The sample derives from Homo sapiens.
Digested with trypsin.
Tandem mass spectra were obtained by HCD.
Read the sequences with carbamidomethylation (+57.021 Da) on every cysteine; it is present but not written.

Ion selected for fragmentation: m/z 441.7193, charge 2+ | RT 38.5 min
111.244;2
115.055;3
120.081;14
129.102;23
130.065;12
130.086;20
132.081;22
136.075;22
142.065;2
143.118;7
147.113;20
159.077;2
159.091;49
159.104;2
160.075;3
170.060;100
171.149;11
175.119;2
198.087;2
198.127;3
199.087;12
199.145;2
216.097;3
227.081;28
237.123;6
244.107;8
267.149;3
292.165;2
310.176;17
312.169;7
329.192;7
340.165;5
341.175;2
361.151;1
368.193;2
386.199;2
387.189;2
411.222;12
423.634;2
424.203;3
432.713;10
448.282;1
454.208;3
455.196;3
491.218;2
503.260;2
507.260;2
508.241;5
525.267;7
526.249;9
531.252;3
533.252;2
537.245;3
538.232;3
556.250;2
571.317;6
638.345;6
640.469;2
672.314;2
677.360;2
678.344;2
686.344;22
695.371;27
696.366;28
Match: WGINTYK picked at isotope +1, low; alternatively WGIN[+0.9840]TYK, very low
The 1 Da shift has two readings: isotope or deamidation.
Protein match: Arfaptin-2 (ARFIP2, P53365) | Protein positions: 99-105 | Observed mass: 881.424 Da (M+1 peak)
Explained peaks (first sequence): 129.10 = y1-H2O+ | 130.09 = y1-NH3+ | 136.08 = imm(Y) | 147.11 = y1+ | 159.09 = imm(W) | 244.11 = b2+ | 292.17 = y2-H2O+ | 310.18 = y2+ | 329.19 = a3+ | 411.22 = y3+ | 432.71 = parent-NH3++ | 454.21 = b4-NH3+ | 507.26 = y4-H2O+ | 508.24 = y4-NH3+ | 525.27 = y4+ | 638.35 = y5+ | 677.36 = y6-H2O+ | 678.34 = y6-NH3+ | 695.37 = y6+